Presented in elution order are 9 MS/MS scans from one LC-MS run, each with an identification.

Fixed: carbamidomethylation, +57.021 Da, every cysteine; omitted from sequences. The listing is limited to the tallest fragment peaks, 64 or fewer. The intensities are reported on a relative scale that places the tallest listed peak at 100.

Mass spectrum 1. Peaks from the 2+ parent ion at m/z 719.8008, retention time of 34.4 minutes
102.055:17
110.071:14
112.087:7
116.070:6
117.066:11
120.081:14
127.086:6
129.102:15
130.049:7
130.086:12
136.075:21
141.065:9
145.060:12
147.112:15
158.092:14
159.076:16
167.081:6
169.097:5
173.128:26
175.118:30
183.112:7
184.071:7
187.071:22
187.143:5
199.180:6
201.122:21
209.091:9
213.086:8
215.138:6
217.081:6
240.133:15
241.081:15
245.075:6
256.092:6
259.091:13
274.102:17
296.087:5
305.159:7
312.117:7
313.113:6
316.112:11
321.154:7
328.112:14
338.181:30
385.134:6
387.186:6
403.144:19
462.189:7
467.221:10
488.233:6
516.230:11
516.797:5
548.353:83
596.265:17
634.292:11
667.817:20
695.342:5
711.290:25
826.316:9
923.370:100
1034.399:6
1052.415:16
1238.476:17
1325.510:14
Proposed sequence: ISGEEPDDEEYR (confidence 0.99)
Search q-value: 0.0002
Protein: Uncharacterized protein (Bma-epg-3, A0A4E9FA24)
Identified fragments: imm. E 102.06, imm. R-NH3 112.09, internal SG-CO 117.07, imm. Y 136.08, internal SG 145.06, y1-NH3+ 158.09, internal GE-CO 159.08, a2+ 173.13, y1+ 175.12, b2-H2O+ 183.11, internal GE 187.07, b2+ 201.12, internal PD 213.09, internal DE-CO 217.08, b3-H2O+ 240.13, internal EE-H2O 241.08, internal DE 245.08, internal SGE-H2O 256.09, internal EE 259.09, internal SGE 274.10, internal GEE 316.11, y2-NH3+ 321.15, internal PDD 328.11, y2+ 338.18, b4+ 387.19, internal SGEE 403.14, y7++ 462.19, y3+ 467.22, a5+ 488.23, b5+ 516.23, y4+ 596.27, y5+ 711.29, y6+ 826.32, y7+ 923.37, y8-H2O+ 1034.40, y8+ 1052.42, y10+ 1238.48, y11+ 1325.51

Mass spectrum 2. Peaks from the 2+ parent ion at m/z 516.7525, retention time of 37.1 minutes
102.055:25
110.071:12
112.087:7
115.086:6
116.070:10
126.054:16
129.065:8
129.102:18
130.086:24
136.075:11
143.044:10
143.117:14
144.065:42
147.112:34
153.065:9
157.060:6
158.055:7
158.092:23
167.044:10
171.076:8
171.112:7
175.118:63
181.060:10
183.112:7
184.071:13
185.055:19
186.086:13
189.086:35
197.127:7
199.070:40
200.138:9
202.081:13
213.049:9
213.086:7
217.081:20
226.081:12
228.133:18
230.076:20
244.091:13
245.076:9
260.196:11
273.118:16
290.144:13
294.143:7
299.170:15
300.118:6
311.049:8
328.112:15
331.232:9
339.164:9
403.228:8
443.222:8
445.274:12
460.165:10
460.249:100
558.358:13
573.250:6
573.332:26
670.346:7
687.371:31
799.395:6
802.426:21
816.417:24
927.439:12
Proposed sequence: DTENIGLDR (confidence 0.99)
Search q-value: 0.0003
Identified fragments: imm. E 102.06, imm. R-NH3 112.09, internal IG-CO 143.12, y1-NH3+ 158.09, internal IG 171.11, y1+ 175.12, a2+ 189.09, b2-H2O+ 199.07, internal NI-CO 200.14, b2+ 217.08, internal EN-H2O 226.08, internal NI 228.13, internal EN 244.09, y2-NH3+ 273.12, y2+ 290.14, b3-H2O+ 328.11, y3+ 403.23, y4-NH3+ 443.22, b4+ 460.17, y4+ 460.25, b5+ 573.25, y5+ 573.33, y6-NH3+ 670.35, y6+ 687.37, y7-NH3+ 799.40, y7+ 816.42

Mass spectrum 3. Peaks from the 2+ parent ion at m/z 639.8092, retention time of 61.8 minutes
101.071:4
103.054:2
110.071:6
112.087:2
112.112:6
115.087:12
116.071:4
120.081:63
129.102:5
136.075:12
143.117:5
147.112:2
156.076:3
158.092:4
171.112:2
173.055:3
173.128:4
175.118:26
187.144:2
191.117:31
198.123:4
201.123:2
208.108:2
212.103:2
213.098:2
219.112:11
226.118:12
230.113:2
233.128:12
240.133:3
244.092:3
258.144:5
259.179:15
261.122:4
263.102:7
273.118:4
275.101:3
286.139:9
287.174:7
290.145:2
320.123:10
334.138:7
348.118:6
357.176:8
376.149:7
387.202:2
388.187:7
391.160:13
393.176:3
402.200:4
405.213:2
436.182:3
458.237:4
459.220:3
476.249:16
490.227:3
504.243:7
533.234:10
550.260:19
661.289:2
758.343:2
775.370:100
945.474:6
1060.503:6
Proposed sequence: AFDGIPQPYDR (confidence 0.99)
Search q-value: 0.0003
Protein: Large ribosomal subunit protein uL13 (Bma-rpl-16, A0A4E9EZ41)
Identified fragments: imm. Q 101.07, imm. R-NH3 112.09, imm. F 120.08, imm. Y 136.08, internal GI-CO 143.12, y1-NH3+ 158.09, internal GI 171.11, internal DG 173.06, y1+ 175.12, a2+ 191.12, internal PQ-CO 198.12, b2+ 219.11, internal PQ 226.12, internal PY-CO 233.13, internal PY 261.12, internal FD 263.10, y2-NH3+ 273.12, internal DGI 286.14, y2+ 290.15, internal FDG 320.12, b3+ 334.14, internal PYD 376.15, y6++ 388.19, b4+ 391.16, y3-NH3+ 436.18, a5+ 476.25, b5+ 504.24, y4-NH3+ 533.23, y4+ 550.26, y5-NH3+ 661.29, y6-NH3+ 758.34, y6+ 775.37, y8+ 945.47, y9+ 1060.50

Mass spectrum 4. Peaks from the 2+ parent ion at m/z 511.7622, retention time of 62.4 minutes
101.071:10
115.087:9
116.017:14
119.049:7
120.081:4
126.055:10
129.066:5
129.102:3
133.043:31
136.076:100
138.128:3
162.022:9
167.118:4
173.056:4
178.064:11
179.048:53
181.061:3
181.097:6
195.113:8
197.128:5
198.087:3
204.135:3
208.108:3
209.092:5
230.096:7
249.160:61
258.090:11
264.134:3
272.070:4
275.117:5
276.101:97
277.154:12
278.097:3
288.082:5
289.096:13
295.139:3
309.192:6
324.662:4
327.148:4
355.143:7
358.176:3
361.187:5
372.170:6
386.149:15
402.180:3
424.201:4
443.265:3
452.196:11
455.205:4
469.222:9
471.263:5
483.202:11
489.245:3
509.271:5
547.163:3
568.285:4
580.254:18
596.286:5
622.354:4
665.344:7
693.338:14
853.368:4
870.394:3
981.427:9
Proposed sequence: DGDLLFSAGK (confidence 0.90)
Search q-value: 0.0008
Protein: Eukaryotic translation initiation factor 3 subunit I (Bm1_48300, A8QBF3)
Identified fragments: imm. F 120.08, y1-H2O+ 129.10, b2+ 173.06, y2+ 204.14, b3+ 288.08, y5+ 509.27, y6+ 622.35

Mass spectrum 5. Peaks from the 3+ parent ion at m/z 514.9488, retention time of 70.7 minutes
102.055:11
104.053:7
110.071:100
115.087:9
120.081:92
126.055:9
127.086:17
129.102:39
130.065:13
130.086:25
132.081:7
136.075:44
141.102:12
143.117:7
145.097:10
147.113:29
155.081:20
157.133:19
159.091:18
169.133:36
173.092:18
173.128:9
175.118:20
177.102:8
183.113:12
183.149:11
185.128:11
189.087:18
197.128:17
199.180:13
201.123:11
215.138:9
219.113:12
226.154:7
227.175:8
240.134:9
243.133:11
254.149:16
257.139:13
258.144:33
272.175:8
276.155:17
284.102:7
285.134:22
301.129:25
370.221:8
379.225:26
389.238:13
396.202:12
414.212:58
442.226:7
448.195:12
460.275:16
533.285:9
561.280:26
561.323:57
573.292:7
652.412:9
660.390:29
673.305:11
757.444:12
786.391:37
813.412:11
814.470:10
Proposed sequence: IYHFPAGPVTALEK (confidence 0.99)
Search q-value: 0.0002
Protein: BMA-BUB-3, isoform d (Bma-bub-3, A0A1P6BLI1)
Identified fragments: imm. E 102.06, imm. H 110.07, imm. F 120.08, internal GP-CO 127.09, y1-H2O+ 129.10, y1-NH3+ 130.09, imm. Y 136.08, internal TA-CO 145.10, y1+ 147.11, internal GP 155.08, internal AL-CO 157.13, internal PV-CO 169.13, internal TA 173.09, internal VT-CO 173.13, internal VT-H2O 183.11, internal AL 185.13, internal PV 197.13, internal VT 201.12, internal LE-CO 215.14, internal LE 243.13, internal GPV 254.15, internal HF-CO 257.14, y2-H2O+ 258.14, y2+ 276.16, internal HF 285.13, internal YH 301.13, y7-H2O++ 370.22, y7++ 379.23, y3+ 389.24, b3-H2O+ 396.20, b3+ 414.21, b8++ 442.23, internal YHF 448.20, y4+ 460.28, a4+ 533.29, b4+ 561.28, y5+ 561.32, y6+ 660.39, y7+ 757.44, b7+ 786.39, y8+ 814.47

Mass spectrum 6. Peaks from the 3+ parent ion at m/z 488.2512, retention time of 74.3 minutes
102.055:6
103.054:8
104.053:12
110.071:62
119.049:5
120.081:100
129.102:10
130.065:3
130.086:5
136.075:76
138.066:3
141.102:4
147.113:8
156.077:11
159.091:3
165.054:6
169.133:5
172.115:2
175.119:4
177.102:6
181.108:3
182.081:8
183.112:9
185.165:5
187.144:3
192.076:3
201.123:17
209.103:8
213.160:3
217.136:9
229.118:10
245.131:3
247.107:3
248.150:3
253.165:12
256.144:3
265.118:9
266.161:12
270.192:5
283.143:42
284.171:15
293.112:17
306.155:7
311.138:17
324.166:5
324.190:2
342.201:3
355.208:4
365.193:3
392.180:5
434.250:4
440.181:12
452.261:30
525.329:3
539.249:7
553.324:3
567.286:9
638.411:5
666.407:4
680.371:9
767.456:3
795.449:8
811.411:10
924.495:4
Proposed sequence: FYEVIMIDPAHK (confidence 0.99)
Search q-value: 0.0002
Protein: Ribosomal protein L15 (bma-rpl-15, A0A0J9Y8G1)
Identified fragments: imm. E 102.06, imm. M 104.05, imm. H 110.07, imm. F 120.08, y1-H2O+ 129.10, y1-NH3+ 130.09, imm. Y 136.08, y1+ 147.11, internal AH-CO 181.11, internal VI-CO 185.17, internal EV-CO 201.12, internal AH 209.10, internal VI 213.16, internal IM-CO 217.14, internal EV 229.12, internal IM 245.13, internal YE-CO 265.12, y2-H2O+ 266.16, a2+ 283.14, y2+ 284.17, internal YE 293.11, internal PAH 306.16, b2+ 311.14, internal EVI-H2O 324.19, internal EVI 342.20, y3+ 355.21, internal YEV 392.18, y4-H2O+ 434.25, b3+ 440.18, y4+ 452.26, b4+ 539.25, y5+ 567.29, y6+ 680.37, y7+ 811.41, y8+ 924.50

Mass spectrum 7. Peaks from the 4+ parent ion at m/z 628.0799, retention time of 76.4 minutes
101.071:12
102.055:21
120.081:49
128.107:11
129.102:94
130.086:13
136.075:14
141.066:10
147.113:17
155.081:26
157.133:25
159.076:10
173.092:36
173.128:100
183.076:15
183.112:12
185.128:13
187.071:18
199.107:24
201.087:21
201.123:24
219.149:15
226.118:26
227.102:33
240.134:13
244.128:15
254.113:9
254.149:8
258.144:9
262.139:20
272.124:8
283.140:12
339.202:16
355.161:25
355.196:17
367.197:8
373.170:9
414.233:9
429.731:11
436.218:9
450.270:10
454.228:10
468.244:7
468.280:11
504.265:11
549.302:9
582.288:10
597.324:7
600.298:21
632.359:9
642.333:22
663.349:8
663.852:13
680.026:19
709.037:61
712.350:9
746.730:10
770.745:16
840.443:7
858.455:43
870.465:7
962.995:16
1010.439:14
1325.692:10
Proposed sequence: EAALSIGEGDKLPEQLPEKLEDK (confidence 0.99)
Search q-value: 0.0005
Protein: Multifunctional methyltransferase subunit TRM112-like protein (Bm13808, A0A0K0IZ33)
Identified fragments: imm. Q 101.07, a1+ 102.06, y1-H2O+ 129.10, y1-NH3+ 130.09, y1+ 147.11, a2+ 173.09, b2-H2O+ 183.08, b2+ 201.09, internal SIG-H2O 240.13, a3+ 244.13, b3-H2O+ 254.11, internal SIG 258.14, y2+ 262.14, b3+ 272.12, internal QLP 339.20, internal PEQ 355.16, internal PEK 355.20, b4-H2O+ 367.20, y3-H2O+ 373.17, internal GDKL 414.23, y7++ 429.73, b5-H2O+ 454.23, internal LPEQ 468.24, internal KLPE 468.28, y4+ 504.27, internal PEKLE 597.32, y5+ 632.36, y17+++ 642.33, y11++ 663.35, y11++ isotope 663.85, y18+++ 680.03, y19+++ 709.04, internal PEKLED 712.35, y20+++ 746.73, y7-H2O+ 840.44, y7+ 858.46, y17++ 963.00, y11+ 1325.69

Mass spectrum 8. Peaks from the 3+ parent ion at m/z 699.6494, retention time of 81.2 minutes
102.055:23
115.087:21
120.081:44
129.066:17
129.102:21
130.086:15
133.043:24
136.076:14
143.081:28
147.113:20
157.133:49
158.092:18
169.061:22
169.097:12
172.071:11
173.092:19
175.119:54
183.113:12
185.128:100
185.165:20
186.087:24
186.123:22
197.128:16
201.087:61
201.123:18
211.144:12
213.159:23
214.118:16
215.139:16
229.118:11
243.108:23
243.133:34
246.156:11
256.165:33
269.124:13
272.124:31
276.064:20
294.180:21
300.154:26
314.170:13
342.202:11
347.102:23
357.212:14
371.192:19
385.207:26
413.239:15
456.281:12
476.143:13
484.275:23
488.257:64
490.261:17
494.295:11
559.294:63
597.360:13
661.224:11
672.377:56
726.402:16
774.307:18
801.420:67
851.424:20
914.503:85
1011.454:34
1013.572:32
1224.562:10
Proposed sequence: GQCDAELVNVCNENSLFK (confidence 0.99)
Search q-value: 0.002
Protein: Clathrin heavy chain (bma-chc-1, A0A0H5SLM6)
Identified fragments: imm. E 102.06, imm. F 120.08, y1-H2O+ 129.10, y1-NH3+ 130.09, imm. C(cam) 133.04, y1+ 147.11, a2+ 158.09, b2-NH3+ 169.06, b2+ 186.09, y2+ 294.18, y4+ 494.30, b6+ 661.22, b7+ 774.31, y7+ 851.42, y8+ 1011.45, y10+ 1224.56

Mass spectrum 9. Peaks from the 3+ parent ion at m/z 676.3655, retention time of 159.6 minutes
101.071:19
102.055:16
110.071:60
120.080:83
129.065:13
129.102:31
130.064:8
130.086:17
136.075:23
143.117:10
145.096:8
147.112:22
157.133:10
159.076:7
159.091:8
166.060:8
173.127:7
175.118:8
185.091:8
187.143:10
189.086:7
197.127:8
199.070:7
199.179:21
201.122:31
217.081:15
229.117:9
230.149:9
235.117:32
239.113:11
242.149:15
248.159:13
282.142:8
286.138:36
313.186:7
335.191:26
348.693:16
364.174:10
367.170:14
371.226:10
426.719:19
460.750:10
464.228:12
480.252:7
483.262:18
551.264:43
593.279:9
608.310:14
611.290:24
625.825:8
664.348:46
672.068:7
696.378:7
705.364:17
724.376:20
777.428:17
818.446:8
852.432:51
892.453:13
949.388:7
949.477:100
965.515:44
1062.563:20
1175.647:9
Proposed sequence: FPHTGAIQILGDILSESTK (confidence 0.99)
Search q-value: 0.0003
Protein: V-type proton ATPase subunit H (bma-vha-15, A0A0K0JKD9)
Identified fragments: imm. Q 101.07, imm. E 102.06, imm. H 110.07, imm. F 120.08, internal GA 129.07, y1-H2O+ 129.10, y1-NH3+ 130.09, y1+ 147.11, internal TG 159.08, internal LS-CO 173.13, internal ST 189.09, internal SE-H2O 199.07, internal LS 201.12, internal SE 217.08, internal DI 229.12, y2-H2O+ 230.15, internal PH 235.12, internal HT 239.11, internal IQ 242.15, y2+ 248.16, internal LGD 286.14, internal AIQ 313.19, y3+ 335.19, b3-H2O+ 364.17, internal HTGA 367.17, b8++ 426.72, y4+ 464.23, b9++ 483.26, y5+ 551.26, b6-H2O+ 593.28, b6+ 611.29, b12++ 625.83, y6+ 664.35, a7+ 696.38, b7+ 724.38, y7+ 777.43, b8+ 852.43, y8+ 892.45, y9+ 949.48, b9+ 965.52, y10+ 1062.56, y11+ 1175.65

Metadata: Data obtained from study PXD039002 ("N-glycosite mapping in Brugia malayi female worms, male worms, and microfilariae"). Organism(s): Brugia malayi. The study maps N-linked glycosylation sites across the proteome of the filarial parasite Brugia malayi at three host stages: adult female worms, adult male worms and microfilariae. Tryptic peptides were deglycosylated with PNGase F in 18O water, either without enrichment (total) or after Fbs1-GYR enrichment of N-glycopeptides. Each stage sample was a pooled lysate analysed in technical triplicate. Sample details: material: microfilariae; time: microfilariae; treatment: PNGase F deglycosylation in 18O water; extract: total tryptic peptides (no enrichment). enzyme=trypsin. Tandem mass spectra were obtained on Q Exactive by means of HCD fragmentation.